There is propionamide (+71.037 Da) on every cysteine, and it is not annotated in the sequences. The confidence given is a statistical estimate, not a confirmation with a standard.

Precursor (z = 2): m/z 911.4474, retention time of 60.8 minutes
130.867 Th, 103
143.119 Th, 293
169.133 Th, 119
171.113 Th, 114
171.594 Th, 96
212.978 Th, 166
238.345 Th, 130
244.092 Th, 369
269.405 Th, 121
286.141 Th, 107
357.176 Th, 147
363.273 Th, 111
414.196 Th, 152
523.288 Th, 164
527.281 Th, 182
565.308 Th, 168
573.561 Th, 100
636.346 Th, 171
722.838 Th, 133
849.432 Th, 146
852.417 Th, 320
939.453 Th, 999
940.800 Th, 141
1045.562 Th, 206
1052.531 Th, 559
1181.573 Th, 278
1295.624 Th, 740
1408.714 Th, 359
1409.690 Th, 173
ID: AVDQLNELSSEANLYR
Conf.: 90%
Lower-ranked matches: none in contention
Molecular formula: C77H124N22O29
Backbone bonds with an ion: 10 of 15
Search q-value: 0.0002
Residues whose order the peaks leave open: A1-V2, S10-E11, N13-R16
Ion assignments: y4 = 565.308, y5 = 636.346, y7 = 852.417, y8 = 939.453, y9 = 1052.531, y10 = 1181.573, y11 = 1295.624, y12 = 1408.714, b2 = 171.113, b3 = 286.141, b4 = 414.196, b5 = 527.281, a2 = 143.119, int(DQ) = 244.092, int(DQL) = 357.176

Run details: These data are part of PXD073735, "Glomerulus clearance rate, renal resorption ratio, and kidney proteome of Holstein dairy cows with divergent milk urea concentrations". Organism of origin: Bos taurus. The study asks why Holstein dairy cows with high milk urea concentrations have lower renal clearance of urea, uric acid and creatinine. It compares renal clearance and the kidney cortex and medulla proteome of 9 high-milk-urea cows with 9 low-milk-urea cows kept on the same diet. The protease used was trypsin. What were the spectra measured on? Q Exactive HF.